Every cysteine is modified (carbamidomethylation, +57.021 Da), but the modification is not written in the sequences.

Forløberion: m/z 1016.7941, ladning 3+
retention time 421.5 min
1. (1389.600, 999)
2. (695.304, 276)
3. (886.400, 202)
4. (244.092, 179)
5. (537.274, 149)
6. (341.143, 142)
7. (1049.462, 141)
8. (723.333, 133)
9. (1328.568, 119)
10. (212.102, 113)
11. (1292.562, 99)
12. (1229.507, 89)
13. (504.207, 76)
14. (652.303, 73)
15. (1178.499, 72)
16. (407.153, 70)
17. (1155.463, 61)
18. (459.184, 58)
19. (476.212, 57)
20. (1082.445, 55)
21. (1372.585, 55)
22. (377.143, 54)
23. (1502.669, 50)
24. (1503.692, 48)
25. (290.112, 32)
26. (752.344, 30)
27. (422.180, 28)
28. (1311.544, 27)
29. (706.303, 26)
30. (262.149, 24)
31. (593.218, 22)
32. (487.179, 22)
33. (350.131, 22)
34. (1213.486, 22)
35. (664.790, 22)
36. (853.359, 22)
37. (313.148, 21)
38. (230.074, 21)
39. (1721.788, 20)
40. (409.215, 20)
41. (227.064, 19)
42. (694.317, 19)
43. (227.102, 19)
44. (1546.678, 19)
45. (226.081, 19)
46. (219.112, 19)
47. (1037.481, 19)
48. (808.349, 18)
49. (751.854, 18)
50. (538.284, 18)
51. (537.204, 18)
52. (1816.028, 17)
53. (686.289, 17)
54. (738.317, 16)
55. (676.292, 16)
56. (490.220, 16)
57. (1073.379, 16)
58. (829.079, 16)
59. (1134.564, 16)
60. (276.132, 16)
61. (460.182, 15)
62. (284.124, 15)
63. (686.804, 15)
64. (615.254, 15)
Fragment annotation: 262.149 -> y2 | 409.215 -> y3 | 537.274 -> y4 | 652.303 -> y5 | 723.333 -> y6 | 886.400 -> y7 | 1049.462 -> y8 | 1178.499 -> y9 | 1292.562 -> y10 | 1389.600 -> y11 | 695.304 -> y11^2 | 1502.669 -> y12 | 751.854 -> y12^2 | 244.092 -> b2 | 407.153 -> b3 | 593.218 -> b5 | 706.303 -> b6 | 853.359 -> b7 | 1082.445 -> b9 | 1229.507 -> b10 | 1328.568 -> b11 | 1546.678 -> b13 | 1372.585 -> y11-NH3 | 686.289 -> y11-H2O^2 | 226.081 -> b2-H2O | 227.064 -> b2-NH3 | 1311.544 -> b11-NH3 | 212.102 -> int. PN | 219.112 -> int. FA | 230.074 -> int. ND | 276.132 -> int. QF | 341.143 -> int. PNE | 350.131 -> int. YGE | 377.143 -> int. FND | 476.212 -> int. NDFV | 504.207 -> int. PNEY
Rank 1: DQYGELFNDFVFAIPNEYYADQFSR
Match probability: 99%
Chemical formula: C142H190N32O44
Monoisotopic mass: 3047.3614 Da
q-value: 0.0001
Protein match: Carboxylic ester hydrolase (TRIADDRAFT_32073, B3SA26)
Location: 393-417
Measured neutral mass: 3047.360 Da
Residues the ladder does not order: D1-Q2, G4-E5, N8-D9, F12-A13, S24-R25

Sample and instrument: organism=Trichoplax sp. H2. Conditions of this sample: material: whole animals. Enzyme: trypsin. Run on Q Exactive, fragmented with HCD.